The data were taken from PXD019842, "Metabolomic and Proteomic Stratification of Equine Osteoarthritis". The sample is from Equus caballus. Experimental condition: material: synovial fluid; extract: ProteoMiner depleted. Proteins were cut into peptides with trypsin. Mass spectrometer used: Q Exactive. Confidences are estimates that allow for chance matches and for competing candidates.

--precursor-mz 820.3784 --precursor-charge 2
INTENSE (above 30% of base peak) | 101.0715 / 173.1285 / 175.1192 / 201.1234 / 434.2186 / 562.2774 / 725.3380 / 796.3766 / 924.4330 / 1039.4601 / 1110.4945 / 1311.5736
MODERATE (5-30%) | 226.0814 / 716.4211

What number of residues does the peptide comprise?
Length: 15 residues.

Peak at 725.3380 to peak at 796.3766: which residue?
A difference of 71.0386 is observed; it matches alanine (A), residue mass 71.0371.

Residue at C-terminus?
R, arginine.

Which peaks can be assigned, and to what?
175.1192 y(1), 434.2186 y(4), 562.2774 y(5), 725.3380 y(6), 796.3766 y(7), 924.4330 y(8), 1039.4601 y(9), 1110.4945 y(10), 1311.5736 y(12), 201.1234 b(2), 173.1285 a(2), 101.0715 imm Q

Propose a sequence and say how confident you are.
SLQNSADQAYQGAMR
Estimated confidence: secure

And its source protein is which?
Apolipoprotein B (APOB, A0A3Q2HRX3), residues 4095 to 4109.

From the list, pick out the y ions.
y1, y4, y5, y6, y7, y8, y9, y10 and y12.

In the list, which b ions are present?
b2.

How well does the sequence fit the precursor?
The expected m/z is 820.3783, making the error +0.1 ppm.